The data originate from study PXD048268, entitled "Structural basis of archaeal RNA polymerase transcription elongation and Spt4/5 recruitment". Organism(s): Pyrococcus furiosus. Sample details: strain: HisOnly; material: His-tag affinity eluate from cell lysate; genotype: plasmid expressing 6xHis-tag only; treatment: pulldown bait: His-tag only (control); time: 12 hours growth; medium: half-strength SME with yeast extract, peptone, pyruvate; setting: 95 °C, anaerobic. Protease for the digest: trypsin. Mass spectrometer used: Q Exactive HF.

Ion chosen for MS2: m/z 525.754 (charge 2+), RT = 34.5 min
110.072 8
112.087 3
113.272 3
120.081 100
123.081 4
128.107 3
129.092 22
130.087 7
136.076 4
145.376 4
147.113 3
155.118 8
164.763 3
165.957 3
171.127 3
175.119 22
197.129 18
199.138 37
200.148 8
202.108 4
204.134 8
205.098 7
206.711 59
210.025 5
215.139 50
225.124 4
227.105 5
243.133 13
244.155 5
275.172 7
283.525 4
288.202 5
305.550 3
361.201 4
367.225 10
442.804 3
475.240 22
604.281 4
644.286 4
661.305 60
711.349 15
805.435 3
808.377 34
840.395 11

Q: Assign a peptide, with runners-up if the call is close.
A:
  ELFGENWR | 0.99

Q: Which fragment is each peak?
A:
120.081: immonium F
661.305: y5
215.139: a2
808.377: y6
175.119: y1
475.240: y3
243.133: b2
205.098: FG internal
604.281: y4
225.124: b2-H2O
361.201: y2
644.286: y5-NH3
112.087: immonium R-NH3